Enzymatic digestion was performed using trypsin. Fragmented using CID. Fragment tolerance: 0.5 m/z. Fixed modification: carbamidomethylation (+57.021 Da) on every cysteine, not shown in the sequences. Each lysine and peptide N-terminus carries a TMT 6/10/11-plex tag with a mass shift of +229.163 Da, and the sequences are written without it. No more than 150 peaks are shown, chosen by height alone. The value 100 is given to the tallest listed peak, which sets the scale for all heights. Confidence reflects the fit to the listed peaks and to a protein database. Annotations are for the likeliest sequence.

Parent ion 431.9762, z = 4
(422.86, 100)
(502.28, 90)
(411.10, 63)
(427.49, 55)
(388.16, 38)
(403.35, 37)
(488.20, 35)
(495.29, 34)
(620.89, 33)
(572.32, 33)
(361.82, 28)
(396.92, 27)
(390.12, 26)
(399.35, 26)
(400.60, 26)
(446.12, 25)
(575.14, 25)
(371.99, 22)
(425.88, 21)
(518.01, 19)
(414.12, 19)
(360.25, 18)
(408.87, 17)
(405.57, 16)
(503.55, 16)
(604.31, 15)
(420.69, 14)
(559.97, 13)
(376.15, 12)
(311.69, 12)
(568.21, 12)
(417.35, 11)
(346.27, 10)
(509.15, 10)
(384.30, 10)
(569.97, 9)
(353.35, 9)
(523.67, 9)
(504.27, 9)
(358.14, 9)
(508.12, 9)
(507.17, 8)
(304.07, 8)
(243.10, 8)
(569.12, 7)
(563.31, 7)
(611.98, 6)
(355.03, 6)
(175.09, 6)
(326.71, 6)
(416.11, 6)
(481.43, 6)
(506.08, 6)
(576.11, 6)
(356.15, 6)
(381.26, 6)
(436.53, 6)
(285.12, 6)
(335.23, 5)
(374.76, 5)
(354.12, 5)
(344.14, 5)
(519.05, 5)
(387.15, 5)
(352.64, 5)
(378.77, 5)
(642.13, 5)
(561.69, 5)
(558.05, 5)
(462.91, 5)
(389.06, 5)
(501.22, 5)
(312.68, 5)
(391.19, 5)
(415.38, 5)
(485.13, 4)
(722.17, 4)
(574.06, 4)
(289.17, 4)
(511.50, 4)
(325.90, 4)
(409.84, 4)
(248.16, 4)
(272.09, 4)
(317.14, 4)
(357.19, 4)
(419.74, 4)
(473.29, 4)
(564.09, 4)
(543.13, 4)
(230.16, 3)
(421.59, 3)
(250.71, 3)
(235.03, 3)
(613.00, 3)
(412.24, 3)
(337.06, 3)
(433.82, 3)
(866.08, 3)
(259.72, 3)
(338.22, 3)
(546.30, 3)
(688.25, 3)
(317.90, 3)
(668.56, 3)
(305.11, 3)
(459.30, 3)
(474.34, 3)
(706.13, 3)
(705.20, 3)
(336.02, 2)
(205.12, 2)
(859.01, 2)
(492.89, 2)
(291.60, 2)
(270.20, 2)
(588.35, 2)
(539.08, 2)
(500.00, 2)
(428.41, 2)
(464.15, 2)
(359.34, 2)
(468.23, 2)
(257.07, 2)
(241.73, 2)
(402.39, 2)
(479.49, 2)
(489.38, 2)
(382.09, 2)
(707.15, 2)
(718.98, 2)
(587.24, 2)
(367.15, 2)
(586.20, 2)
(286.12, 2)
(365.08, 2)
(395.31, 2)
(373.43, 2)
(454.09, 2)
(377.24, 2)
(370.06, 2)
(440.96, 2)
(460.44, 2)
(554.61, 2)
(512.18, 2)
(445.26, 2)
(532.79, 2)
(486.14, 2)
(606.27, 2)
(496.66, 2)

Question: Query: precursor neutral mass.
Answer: 1723.876 Da. Working: subtract the proton mass 1.00728 from the m/z, then multiply by 4.

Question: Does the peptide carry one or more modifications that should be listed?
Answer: No, none to report.

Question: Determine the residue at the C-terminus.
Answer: Arginine (R)

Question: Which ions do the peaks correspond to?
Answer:
| m/z | ion |
|---|---|
| 175.09 | y1+ |
| 390.12 | y3+ |
| 518.01 | y4+ |
| 575.14 | y5+ |
| 722.17 | y6+ |
| 361.82 | y6++ |
| 503.55 | y8++ |
| 572.32 | y9++ |
| 620.89 | y10++ |
| 317.14 | b1+ |
| 388.16 | b2+ |
| 485.13 | b3+ |
| 502.28 | b7++ |
| 384.30 | b8+++ |
| 604.31 | b9++ |
| 403.35 | b9+++ |
| 360.25 | b5++ or a2+ |
| 427.49 | parent-H2O++++ |
| 389.06 | b2+ isotope |
| 391.19 | y3+ isotope |
| 486.14 | b3+ isotope |
| 519.05 | y4+ isotope |
| 576.11 | y5+ isotope |

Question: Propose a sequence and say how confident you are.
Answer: SAPPHFHFGQTNR [almost certain, 99%]

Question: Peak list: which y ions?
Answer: y1, y3, y4, y5, y6, y8, y9 and y10.

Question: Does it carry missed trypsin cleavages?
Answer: Zero.

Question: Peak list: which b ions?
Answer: b1, b2, b3, b7, b8 and b9.